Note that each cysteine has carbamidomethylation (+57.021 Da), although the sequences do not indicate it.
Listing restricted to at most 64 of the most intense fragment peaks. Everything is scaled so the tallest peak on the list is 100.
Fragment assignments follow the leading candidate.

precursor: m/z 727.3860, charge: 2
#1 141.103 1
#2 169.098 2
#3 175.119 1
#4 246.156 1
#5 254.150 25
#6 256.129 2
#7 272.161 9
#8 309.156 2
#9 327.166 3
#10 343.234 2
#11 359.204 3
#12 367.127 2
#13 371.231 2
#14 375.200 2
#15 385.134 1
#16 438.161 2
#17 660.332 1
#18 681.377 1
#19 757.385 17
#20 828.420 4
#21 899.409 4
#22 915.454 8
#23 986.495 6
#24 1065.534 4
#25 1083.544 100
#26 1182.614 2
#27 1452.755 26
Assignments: 175.119 -> y1 +R, 359.204 -> y3 +PS, 660.332 -> y6 +ATE, 757.385 -> y7 +P, 828.420 -> y8 +A, 915.454 -> y9 +S, 986.495 -> y10 +A, 1083.544 -> y11 +P, 1182.614 -> y12 +V, 272.161 -> b3 +GTI, 371.231 -> b4 +V, 1065.534 -> y11-H2O, 254.150 -> b3-H2O, 343.234 -> a4, 141.103 -> PA-CO internal, 169.098 -> PA internal, 256.129 -> PAS internal, 327.166 -> PASA internal
Sequence: GTIVPASAPATEPSR
Estimated confidence: 0.99
Not ruled out: nothing close
Elemental formula: C62H104N18O22
Intensity explained: 83%
From protein: Uncharacterized protein LOC113494605 (LOC113494605, A0A7E5VKK3)
Location: 163-177
Taxon: Trichoplusia ni
Measured neutral mass: 1452.757 Da

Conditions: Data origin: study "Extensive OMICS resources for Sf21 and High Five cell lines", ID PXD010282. Species listed for the study: Spodoptera frugiperda and Trichoplusia ni. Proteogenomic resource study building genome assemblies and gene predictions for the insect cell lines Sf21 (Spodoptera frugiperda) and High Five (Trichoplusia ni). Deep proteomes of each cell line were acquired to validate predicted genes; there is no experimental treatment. Experimental condition: strain: High Five; material: cells; extract: tryptic peptides, high pH reversed-phase prefractionated; method: MaxQuant Andromeda peak list, HCD FTMS. The protein sample was treated with trypsin for digestion. The peak lists were processed by MaxQuant, which moves fragments of known charge to their 1+ m/z.